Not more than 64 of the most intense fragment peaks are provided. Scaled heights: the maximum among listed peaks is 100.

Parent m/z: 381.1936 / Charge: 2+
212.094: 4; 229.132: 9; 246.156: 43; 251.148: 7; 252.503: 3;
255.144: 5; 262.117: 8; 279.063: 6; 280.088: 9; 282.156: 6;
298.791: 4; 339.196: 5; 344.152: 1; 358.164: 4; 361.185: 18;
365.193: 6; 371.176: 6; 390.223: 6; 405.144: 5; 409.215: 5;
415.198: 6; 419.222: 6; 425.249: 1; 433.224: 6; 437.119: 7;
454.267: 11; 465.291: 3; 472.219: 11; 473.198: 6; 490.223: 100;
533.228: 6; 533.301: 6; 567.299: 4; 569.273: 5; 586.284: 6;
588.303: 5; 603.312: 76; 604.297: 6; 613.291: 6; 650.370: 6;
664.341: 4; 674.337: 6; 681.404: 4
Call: SALEDAR
Est. probability: 99%
Molecular formula: C30H52N10O13
Precursor error: +1.5 ppm
Protein: Imidazolonepropionase related amidohydrolase (CCNA_02051, A0A0H3C8U8)
Location: 219-225
Protein's organism: Caulobacter vibrioides
Stretches of unproven order: A6-R7
Fragment annotation:
246.156: y2
361.185: y3
490.223: y4
603.312: y5
674.337: y6
229.132: y2-NH3
344.152: y3-NH3
472.219: y4-H2O
473.198: y4-NH3
586.284: y5-NH3
358.164: int. LED

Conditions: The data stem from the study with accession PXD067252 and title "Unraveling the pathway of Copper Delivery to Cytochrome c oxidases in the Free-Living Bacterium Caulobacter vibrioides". The sample was taken from Caulobacter vibrioides NA1000. Sample details: strain: NA1000; material: whole cells. The proteins underwent trypsin digestion. Instrument = timsTOF Pro.